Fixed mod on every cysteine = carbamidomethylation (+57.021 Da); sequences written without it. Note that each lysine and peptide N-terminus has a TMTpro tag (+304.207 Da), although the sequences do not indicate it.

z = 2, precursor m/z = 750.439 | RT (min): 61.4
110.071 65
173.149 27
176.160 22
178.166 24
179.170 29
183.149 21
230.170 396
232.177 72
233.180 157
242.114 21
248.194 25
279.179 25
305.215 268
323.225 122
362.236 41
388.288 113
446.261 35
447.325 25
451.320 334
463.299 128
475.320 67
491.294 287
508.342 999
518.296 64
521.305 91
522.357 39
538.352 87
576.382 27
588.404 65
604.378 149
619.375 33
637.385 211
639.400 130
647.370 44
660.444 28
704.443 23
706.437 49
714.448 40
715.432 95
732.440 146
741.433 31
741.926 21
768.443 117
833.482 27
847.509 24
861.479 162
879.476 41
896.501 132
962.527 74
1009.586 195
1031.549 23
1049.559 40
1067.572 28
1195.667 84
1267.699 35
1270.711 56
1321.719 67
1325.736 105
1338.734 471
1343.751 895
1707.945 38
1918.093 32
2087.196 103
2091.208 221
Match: WLQETSK, 99%
Chemical formula: C56[13C]14H112N12[15N]4O19
Intensity explained: 32%
Backbone bonds with an ion: 6 of 6
Residues whose order the peaks leave open: none
Ion assignments: 305.215 = cleaved tag, 451.320 = y1, 463.299 = a1, 491.294 = b1, 538.352 = y2, 576.382 = a2, 604.378 = b2, 639.400 = y3, 704.443 = a3, 732.440 = b3, 741.433 = p-H2O^2+, 741.926 = p-NH3^2+, 768.443 = y4, 833.482 = a4, 861.479 = b4, 879.476 = y5-NH3, 896.501 = y5, 962.527 = b5, 1009.586 = y6, 1031.549 = b6-H2O, 1049.559 = b6

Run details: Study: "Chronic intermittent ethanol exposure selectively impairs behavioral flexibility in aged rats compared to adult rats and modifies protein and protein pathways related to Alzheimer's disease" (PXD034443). The analysed material came from Rattus norvegicus. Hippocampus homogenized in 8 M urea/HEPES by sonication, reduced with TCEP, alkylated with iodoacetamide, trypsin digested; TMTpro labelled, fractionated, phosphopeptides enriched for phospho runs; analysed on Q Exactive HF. Conditions of this sample: material: hippocampus; time: young adult (8 weeks old at start); tmt mix: ethanol gavage and water gavage rats; fraction: 11. Protein digestion was performed with trypsin. Instrument for these spectra: Q Exactive HF.